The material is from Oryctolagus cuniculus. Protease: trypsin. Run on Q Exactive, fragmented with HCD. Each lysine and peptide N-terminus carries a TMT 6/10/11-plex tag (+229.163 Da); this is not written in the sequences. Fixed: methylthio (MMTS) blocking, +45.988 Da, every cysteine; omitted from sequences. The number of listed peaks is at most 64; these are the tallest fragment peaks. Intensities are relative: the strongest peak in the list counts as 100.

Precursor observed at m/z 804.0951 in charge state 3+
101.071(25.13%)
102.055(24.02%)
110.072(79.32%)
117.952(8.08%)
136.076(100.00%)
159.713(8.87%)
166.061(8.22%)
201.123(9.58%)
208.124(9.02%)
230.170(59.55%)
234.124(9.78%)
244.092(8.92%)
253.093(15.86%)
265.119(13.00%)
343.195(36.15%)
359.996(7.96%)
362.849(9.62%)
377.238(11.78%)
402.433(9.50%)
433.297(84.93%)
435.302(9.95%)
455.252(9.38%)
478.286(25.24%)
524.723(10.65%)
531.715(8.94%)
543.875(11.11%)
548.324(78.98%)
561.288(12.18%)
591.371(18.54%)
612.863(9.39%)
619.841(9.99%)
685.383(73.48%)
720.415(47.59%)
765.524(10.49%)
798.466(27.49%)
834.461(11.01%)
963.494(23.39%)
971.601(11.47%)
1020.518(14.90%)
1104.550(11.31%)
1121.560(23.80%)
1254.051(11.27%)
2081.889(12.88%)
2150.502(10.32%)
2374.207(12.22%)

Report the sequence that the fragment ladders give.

Precursor record: m/z 804.0951 | charge 3+ | neutral mass 2409.263 Da.

From the C-terminus, the y series, with water plus one proton (19.018) as its origin:
y2 433.297: +414.279 = perhaps G + K(+229.16) (order unknown)
y3 548.324: +115.027 = D
y4 685.383: +137.059 = H
y5 798.466: +113.083 = L/I
Between the last y ion and the whole peptide (MH+): 1611.80 = an unassigned stretch

For the b series, read from the N-terminus and start from a proton (1.007):
b1 377.238: +376.231 = F with the terminal +229.16
b2 478.286: +101.048 = T
b3 591.371: +113.085 = L/I
b4 720.415: +129.044 = E
b5 834.461: +114.046 = N
b6 963.494: +129.033 = E
b7 1020.518: +57.024 = G
b8 1121.560: +101.042 = T

Between the cleavages of b 1121.560 and y 798.466, by the precursor mass: 491.25 = an unassigned stretch

Sequence with mass gaps: FTLENEGT<491.25>LHD<414.279>. I and L are not distinguished.

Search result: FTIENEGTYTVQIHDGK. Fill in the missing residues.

YTVQ weighs 491.238, for the gap of 491.25.
GK[+229.1629] weighs 414.279, for the gap of 414.279.
The whole peptide comes to 2409.258 Da, against 2409.263 measured.

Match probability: 0.99
Peak labels:
mz,ion
101.071,immonium Q
102.055,immonium E
110.072,immonium H
136.076,immonium Y
201.123,internal-TV
230.170,whole tag
244.092,internal-EN
253.093,internal-HD
265.119,internal-TY
343.195,y4^2+
377.238,b1
433.297,y2
455.252,y6-17^2+
478.286,b2
548.324,y3
591.371,b3
685.383,y4
720.415,b4
798.466,y5
834.461,b5
963.494,b6
1020.518,b7
1121.560,b8